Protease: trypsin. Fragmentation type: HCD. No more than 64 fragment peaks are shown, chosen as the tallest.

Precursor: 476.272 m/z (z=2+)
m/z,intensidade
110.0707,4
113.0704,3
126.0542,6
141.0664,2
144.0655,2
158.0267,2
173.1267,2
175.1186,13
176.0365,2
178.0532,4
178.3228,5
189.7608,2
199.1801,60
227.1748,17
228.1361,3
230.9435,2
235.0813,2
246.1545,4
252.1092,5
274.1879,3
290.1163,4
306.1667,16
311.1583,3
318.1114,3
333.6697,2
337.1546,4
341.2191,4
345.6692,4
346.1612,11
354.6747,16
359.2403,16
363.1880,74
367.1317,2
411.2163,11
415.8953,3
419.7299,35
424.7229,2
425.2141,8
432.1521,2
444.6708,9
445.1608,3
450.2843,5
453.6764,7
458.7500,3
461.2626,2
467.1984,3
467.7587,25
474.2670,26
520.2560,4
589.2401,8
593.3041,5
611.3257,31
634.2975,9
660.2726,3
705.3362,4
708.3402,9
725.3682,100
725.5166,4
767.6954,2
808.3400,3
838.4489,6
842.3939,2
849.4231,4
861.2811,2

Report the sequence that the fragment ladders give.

From precursor m/z 476.272 and charge 2+, the neutral mass comes to 950.529 Da.

y ladder as read from the C-terminus, with water plus a proton (19.018) as the base:
y1 175.1186: +156.1008 = R
y2 246.1545: +71.0359 = A
y3 359.2403: +113.0858 = L/I
y4 474.2670: +115.0267 = D
y5 611.3257: +137.0587 = H
y6 725.3682: +114.0425 = N
y7 838.4489: +113.0807 = L/I
Final y -> MH+: 113.09 = L/I

In the b series, reading runs from the N-terminus and begins at a proton (1.007):
b2 227.1748: +226.1675 = perhaps L/I + L/I
b3 341.2191: +114.0443 = N
b5 593.3041: +252.0850 = possibly D + H (order not shown)
Mass difference, last b ion to MH+ minus H2O: 340.22 = residues left unassigned

We match the spectrum to LINHDIAR, calculated mass 950.530 Da. The steps do not tell L from I, so the letters chosen there are not shown by the ladders.

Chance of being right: 0.99
Peak assignments: [(725.3682, "y6"), (363.1880, "y6++"), (199.1801, "a2"), (419.7299, "y7++"), (611.3257, "y5"), (474.2670, "y4"), (467.7587, "precursor-NH3++"), (227.1748, "b2"), (306.1667, "y5++"), (354.6747, "y6-NH3++"), (359.2403, "y3"), (175.1186, "y1"), (411.2163, "y7-NH3++"), (708.3402, "y6-NH3"), (838.4489, "y7"), (252.1092, "internal NH"), (593.3041, "b5"), (110.0707, "imm. H"), (246.1545, "y2"), (341.2191, "b3"), (228.1361, "internal IN")]